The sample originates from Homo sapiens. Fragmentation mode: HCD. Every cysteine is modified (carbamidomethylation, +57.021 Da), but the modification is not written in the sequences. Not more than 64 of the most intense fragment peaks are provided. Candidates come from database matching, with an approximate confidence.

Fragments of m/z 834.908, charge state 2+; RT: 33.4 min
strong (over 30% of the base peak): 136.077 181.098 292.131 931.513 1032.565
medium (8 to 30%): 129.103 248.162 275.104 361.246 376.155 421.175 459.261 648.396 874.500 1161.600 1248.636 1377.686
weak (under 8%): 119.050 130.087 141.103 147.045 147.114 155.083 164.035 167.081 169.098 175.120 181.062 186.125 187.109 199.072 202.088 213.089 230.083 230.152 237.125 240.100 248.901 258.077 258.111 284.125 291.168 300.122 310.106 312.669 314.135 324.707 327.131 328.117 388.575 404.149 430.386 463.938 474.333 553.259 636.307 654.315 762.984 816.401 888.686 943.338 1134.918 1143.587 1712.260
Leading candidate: YQESETGPESSIITK (confidence 0.99)
PTMs: none
Molecular formula: C71H113N17O29
Assignments: 129.10 y1-H2O; 130.09 y1-NH3; 136.08 imm(Y); 147.11 y1; 155.08 int GP; 230.15 y2-H2O; 240.10 int QE-H2O; 248.16 y2; 258.11 int QE; 275.10 b2-NH3; 284.13 int GPE; 292.13 b2; 314.14 int PES; 361.25 y3; 404.15 b3-NH3; 421.18 b3; 474.33 y4; 648.40 y6; 874.50 y8; 931.51 y9; 1032.57 y10; 1143.59 y11-H2O; 1161.60 y11; 1248.64 y12; 1377.69 y13